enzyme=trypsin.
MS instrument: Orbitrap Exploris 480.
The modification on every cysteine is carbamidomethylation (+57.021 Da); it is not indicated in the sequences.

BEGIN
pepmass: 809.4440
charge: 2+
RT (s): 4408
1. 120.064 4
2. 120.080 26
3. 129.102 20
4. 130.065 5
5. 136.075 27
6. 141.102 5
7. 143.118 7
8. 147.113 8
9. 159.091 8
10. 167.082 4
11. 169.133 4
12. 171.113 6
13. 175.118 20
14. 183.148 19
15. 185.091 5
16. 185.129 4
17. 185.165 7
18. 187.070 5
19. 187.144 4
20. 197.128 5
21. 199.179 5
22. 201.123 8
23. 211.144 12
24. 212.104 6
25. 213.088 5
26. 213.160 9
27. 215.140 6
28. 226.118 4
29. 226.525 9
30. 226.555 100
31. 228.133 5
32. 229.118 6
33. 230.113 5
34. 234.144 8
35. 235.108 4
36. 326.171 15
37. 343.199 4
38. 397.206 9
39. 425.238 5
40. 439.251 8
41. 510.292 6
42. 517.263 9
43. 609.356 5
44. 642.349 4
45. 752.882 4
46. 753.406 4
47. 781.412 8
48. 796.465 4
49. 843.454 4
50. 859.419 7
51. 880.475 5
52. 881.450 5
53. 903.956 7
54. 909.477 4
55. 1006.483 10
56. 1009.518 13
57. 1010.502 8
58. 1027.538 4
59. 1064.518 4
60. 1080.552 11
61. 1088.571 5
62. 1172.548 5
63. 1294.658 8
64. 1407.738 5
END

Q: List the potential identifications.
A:
  IPIDVAEGDVVIYSK	0.99

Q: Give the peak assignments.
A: y1 147.113; y2 234.144; y3 397.206; y4 510.292; y8 880.475; y10 1080.552; y12 1294.658; y13 1407.738; b2 211.144; b4 439.251; b6 609.356; b10 1009.518; y1-18 129.102; a2 183.148; PID internal 326.171; PIDV internal 425.238; imm Y 136.075